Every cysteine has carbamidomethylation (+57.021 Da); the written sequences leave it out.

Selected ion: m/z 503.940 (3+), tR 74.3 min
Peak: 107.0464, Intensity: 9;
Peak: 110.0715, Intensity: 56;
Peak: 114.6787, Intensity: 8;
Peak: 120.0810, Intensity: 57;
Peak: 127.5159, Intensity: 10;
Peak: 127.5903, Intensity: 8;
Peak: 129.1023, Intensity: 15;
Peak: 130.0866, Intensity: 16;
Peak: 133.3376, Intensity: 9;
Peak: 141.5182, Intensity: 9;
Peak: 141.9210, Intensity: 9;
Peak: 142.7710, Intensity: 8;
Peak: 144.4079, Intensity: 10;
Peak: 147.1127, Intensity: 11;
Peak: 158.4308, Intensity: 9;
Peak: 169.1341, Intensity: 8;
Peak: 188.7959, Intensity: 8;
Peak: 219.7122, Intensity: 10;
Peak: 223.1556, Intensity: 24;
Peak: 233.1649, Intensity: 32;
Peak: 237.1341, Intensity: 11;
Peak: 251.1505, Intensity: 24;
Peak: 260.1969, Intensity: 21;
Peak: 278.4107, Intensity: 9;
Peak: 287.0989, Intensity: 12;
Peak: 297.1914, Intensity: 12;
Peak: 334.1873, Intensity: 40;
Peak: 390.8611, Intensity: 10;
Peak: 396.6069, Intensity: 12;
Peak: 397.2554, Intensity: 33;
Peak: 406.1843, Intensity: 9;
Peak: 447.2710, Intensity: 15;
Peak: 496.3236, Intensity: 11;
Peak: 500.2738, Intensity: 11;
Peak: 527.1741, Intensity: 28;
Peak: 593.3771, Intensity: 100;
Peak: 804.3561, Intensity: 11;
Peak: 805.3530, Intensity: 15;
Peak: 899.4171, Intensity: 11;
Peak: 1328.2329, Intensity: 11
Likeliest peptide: LFQEDNGLPVHIK [confident]
Modifications: none
Chemical formula: C69H108N18O20
Calculated mass: 1508.7987 Da
Matched intensity: 70%
Cleavages seen: 6 of 12
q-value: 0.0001
Peak assignments:
Imm-H: 110.07
Imm-F: 120.08
y(1)-H2O: 129.10
y(1)-NH3: 130.09
y(1): 147.11
internal-HI-CO: 223.16
a(2): 233.16
internal-VH: 237.13
internal-HI: 251.15
y(2): 260.20
internal-DNG: 287.10
y(5)++: 297.19
internal-PVH: 334.19
y(3): 397.26
internal-LPVH: 447.27
y(4): 496.32
y(5): 593.38
b(7): 804.36
b(8)-H2O: 899.42

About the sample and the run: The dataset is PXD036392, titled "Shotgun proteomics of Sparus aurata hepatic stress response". The sample material stems from Sparus aurata. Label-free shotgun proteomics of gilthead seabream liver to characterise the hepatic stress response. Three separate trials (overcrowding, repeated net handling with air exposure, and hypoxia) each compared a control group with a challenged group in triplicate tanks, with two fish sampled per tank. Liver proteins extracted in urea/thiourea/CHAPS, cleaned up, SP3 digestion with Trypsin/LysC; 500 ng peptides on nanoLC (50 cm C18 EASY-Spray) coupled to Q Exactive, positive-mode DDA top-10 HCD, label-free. Recorded for this sample: material: liver; trial: overcrowding; time: 54 days. Proteolysis was carried out with trypsin. For these measurements the instrument was Q Exactive.